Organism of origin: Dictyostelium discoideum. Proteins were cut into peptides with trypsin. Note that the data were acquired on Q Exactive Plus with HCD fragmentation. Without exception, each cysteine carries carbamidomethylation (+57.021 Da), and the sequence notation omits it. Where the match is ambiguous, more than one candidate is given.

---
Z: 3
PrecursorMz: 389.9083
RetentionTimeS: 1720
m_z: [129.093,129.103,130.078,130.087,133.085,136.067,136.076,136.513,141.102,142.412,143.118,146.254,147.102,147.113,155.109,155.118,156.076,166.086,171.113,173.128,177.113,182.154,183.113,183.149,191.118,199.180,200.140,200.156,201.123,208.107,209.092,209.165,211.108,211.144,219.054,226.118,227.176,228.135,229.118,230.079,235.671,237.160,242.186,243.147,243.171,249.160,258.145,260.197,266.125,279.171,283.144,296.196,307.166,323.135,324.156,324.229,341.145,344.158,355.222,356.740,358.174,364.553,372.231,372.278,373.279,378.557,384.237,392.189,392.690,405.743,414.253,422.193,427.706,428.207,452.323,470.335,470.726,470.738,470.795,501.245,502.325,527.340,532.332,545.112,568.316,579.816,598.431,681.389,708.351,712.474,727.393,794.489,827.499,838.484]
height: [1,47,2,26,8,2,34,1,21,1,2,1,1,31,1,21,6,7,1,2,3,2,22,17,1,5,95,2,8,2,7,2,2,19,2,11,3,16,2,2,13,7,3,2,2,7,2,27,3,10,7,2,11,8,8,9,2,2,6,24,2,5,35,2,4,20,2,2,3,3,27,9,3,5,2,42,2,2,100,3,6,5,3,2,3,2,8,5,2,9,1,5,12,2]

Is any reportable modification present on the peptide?
Negative.

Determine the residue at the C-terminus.
Residue: lysine (K).

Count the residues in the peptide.
Its length is 10 residues.

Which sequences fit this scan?
NILDNKPILK (prob. 0.99)

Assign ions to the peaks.
470.80 y(8) 2+
200.14 a(2)
129.10 y(1)-H2O
470.34 y(4)
147.11 y(1)
260.20 y(2)
414.25 y(7) 2+
130.09 y(1)-NH3
356.74 y(6) 2+
211.14 int PI
183.15 int PI-CO
228.14 b(2)
235.67 y(4) 2+
827.50 y(7)
324.23 int PIL
712.47 y(6)
201.12 int LD-CO
598.43 y(5)
199.18 int IL-CO
527.34 y(9) 2+
373.28 y(3)
242.19 y(2)-H2O
405.74 y(7)-NH3 2+
227.18 int IL
229.12 int LD
211.11 b(2)-NH3
243.15 int NK
384.24 precursor-NH3 3+
243.17 y(2)-NH3
452.32 y(4)-H2O
358.17 int DNK
230.08 int DN

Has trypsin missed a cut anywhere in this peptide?
None present.

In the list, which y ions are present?
y1, y2, y3, y4, y5, y6, y7, y8 and y9.

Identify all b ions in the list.
b2.

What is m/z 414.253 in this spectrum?
m/z 414.253 is assigned as y(7) 2+, that is, the last 7 residues (DNKPILK), charge 2+.